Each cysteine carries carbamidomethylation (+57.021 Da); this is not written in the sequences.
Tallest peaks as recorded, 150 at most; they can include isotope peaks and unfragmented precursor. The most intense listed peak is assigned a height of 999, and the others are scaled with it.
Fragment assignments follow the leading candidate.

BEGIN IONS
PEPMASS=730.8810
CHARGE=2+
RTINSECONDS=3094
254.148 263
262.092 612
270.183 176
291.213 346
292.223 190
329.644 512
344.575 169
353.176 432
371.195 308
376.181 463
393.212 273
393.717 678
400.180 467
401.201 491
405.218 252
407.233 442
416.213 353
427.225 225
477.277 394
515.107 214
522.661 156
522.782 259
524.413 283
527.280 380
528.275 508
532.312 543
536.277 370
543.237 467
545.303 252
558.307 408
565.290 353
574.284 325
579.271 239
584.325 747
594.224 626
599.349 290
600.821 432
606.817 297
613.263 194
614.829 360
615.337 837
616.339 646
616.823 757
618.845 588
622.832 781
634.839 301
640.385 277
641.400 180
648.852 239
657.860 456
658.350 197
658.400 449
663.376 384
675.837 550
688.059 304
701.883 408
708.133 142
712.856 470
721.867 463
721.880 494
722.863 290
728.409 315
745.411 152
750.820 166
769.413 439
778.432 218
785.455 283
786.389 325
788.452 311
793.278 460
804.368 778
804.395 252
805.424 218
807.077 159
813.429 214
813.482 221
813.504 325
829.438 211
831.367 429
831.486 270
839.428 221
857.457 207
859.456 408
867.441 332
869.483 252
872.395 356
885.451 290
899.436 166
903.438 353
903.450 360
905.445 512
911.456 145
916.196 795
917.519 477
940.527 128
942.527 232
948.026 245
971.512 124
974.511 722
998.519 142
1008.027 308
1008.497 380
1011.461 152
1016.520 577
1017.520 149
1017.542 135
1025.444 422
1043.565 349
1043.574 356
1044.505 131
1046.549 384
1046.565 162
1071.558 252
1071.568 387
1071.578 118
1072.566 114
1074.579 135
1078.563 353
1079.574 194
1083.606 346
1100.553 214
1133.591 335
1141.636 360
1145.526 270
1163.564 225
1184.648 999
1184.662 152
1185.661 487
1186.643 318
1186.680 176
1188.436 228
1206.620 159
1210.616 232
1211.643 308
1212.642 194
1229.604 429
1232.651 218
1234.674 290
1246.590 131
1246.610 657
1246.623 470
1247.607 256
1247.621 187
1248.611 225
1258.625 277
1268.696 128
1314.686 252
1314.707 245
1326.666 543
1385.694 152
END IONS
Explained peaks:
mz,ion
1184.648,b10
804.368,y6
1246.610,y10
1016.520,y8
721.867,precursor-H2O^2
558.307,b5
1071.568,b9
527.280,b9-H2O^2
903.438,y7
1043.565,a9
1247.607,y10 isotope
942.527,b8
1248.611,y10 2nd isotope
813.482,b7
1247.621,y10 isotope
1017.520,y8 isotope
998.519,y8-H2O
1072.566,b9 isotope
Likeliest peptide: TLTELVREELEE - very high, 99%
Mods: none; Formula: C62H105N15O25; Explained intensity: 14%; From protein: SCP2 domain-containing protein (NEF87_003517, A0ABY6HWK6); Protein positions: 127-138; Neutral mass: 1459.747 Da

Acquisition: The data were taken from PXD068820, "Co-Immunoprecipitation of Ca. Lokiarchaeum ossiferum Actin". organism=Candidatus Lokiarchaeum ossiferum. The sample: material: formaldehyde-crosslinked cell lysate; treatment: anti-Lokiactin antibody pull-down; extract: immunoprecipitation, on-bead digest. Proteins were proteolysed with trypsin. For these measurements the instrument was timsTOF HT.